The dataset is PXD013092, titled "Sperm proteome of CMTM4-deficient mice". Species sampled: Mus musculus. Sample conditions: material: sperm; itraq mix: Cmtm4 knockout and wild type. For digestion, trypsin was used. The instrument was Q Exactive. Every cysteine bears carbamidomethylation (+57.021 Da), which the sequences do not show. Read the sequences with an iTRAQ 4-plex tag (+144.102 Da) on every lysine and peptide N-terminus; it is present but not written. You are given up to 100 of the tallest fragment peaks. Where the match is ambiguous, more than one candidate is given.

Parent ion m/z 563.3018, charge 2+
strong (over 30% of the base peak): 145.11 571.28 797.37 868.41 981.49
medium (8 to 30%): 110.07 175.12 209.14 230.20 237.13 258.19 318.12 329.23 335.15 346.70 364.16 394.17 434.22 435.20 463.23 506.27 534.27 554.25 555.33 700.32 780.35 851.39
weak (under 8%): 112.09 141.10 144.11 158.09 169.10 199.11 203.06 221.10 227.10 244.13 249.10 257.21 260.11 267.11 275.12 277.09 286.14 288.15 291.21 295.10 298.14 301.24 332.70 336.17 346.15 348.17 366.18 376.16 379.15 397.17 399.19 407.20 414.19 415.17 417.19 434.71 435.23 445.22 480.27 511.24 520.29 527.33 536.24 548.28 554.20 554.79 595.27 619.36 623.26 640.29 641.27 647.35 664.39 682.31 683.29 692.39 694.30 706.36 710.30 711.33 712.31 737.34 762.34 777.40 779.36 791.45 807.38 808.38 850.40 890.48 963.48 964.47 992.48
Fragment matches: y1 175.12 | y2 335.15 | y3 434.22 | y4 571.28 | y4^2+ 286.14 | y5 700.32 | y6 797.37 | y6^2+ 399.19 | y7 868.41 | y7^2+ 434.71 | b1 258.19 | b2 329.23 | b4 555.33 | b5 692.39 | b5^2+ 346.70 | b6 791.45 | y1-NH3 158.09 | y2-NH3 318.12 | y3-NH3 417.19 | y4-NH3 554.25 | y5-H2O 682.31 | y5-NH3 683.29 | y6-H2O 779.36 | y6-NH3 780.35 | y7-H2O 850.40 | y7-NH3 851.39 | a1 230.20 | a2 301.24 | a4 527.33 | a5 664.39 | precursor-NH3^2+ 554.79 | internal-AP-CO 141.10 | internal-AP 169.10 | internal-PE-CO 199.11 | internal-HV-CO 209.14 | internal-PE 227.10 | internal-HV 237.13 | internal-EH-H2O 249.10 | internal-VC 260.11 | internal-EH 267.11 | internal-APE 298.14 | internal-PEH-H2O 346.15 | internal-EHV-H2O 348.17 | internal-PEH 364.16 | internal-EHV 366.18 | internal-HVC 397.17 | internal-APEH 435.20 | internal-PEHV 463.23 | internal-PEHVC 623.26 | imm(H) 110.07 | imm(R-NH3) 112.09 | whole tag 145.11
Match: IAPEHVCR
Confidence: very strong, 99%
Chemical formula: C45[13C]3H80N15[15N]O13S
Monoisotopic mass: 1124.5882 Da
Intensity explained: 73%
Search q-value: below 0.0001
Protein's organism: Mus musculus
Stretches of unproven order: none